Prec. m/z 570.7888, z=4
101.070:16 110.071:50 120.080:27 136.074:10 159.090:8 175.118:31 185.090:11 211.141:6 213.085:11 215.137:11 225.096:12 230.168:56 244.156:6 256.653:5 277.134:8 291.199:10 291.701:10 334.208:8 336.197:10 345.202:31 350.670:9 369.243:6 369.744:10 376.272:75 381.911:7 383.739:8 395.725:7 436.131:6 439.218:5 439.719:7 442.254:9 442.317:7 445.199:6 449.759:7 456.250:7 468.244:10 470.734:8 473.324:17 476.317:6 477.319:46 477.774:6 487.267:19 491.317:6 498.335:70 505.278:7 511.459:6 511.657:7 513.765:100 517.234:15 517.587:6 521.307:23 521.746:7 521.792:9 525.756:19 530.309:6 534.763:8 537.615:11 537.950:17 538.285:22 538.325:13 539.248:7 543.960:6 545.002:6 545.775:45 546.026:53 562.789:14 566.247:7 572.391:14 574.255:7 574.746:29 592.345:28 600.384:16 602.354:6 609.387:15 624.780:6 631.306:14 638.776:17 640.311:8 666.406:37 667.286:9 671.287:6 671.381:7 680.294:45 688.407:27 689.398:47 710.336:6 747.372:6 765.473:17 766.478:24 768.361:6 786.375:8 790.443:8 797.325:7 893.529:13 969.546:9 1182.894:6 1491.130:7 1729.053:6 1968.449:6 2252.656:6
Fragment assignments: 101.070 (immonium Q) | 120.080 (immonium F) | 230.168 (whole tag) | 336.197 (y4-H2O^2+) | 345.202 (y4^2+) | 350.670 (b3^2+) | 376.272 (y1) | 395.725 (y5^2+) | 468.244 (b6-H3PO4^2+) | 477.319 (y2) | 517.234 (b6^2+) | 525.756 (b7-H3PO4^2+) | 574.746 (b7^2+) | 592.345 (y3) | 602.354 (b3-H3PO4) | 638.776 (b8^2+) | 640.311 (b9-H3PO4^2+) | 671.381 (y4-H2O) | 680.294 (b9-H2O^2+) | 689.398 (y4) | 747.372 (b11-H3PO4^2+) | 790.443 (y5)
Peptide matches: {"(tmt)-FRS(ph)FADDQTITPDTK(tmt)": 0.99}
Formula: C92[13C]8H157N22[15N]2O34P; Calculated mass: 2279.1241 Da; Precursor mass error: +0.9 ppm; Matched intensity: 33%; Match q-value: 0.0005; Protein match: Msx2-interacting protein (si:ch1073-335m2.2, F1Q618); Order not shown by the fragments: F1-S3, F4-D6, T9-I10

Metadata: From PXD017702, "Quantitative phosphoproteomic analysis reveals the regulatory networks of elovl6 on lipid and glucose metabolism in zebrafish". The sample was taken from Danio rerio. The sample: material: liver; extract: IMAC phosphopeptide enrichment; tmt mix: wild type and elovl6 knockout livers. The digesting enzyme was trypsin. The instrument was Q Exactive Plus, and the fragmentation method was HCD.